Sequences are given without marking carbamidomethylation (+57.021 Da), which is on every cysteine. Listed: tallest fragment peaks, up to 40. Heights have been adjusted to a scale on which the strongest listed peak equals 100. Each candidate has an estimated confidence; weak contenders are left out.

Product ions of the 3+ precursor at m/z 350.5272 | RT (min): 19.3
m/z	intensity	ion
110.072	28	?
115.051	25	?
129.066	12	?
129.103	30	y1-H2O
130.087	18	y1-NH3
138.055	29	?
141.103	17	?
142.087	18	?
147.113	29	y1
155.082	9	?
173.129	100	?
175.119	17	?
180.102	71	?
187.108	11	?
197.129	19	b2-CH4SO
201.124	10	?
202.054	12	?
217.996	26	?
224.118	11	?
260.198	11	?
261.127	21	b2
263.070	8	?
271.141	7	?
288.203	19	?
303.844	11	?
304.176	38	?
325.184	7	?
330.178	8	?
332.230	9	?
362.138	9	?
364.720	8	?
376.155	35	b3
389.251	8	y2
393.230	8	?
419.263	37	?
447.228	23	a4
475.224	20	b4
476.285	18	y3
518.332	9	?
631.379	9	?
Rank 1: LM[Oxidation]DVVSK[GG]K (0.99)
Formula: C44H80N12O15S | Precursor error: +1.0 ppm | Bonds covered: 6 of 7 | Protein match: Chondroitin sulfate glucuronyltransferase (CHPF2, Q9P2E5) | Protein's organism: Homo sapiens | Order taken from the database: L1-M2

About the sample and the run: The sample was sourced from Homo sapiens. Recorded for this sample: strain: U2OS; material: cells; treatment: MG132 (proteasome inhibitor); dose: 10 µM; time: 4 h; medium: DMEM with 10% fetal bovine serum; extract: diGly (K-ε-GG) antibody enrichment; fraction: pool P2. The protease here was trypsin. Acquisition details: instrument Q Exactive, fragmentation HCD.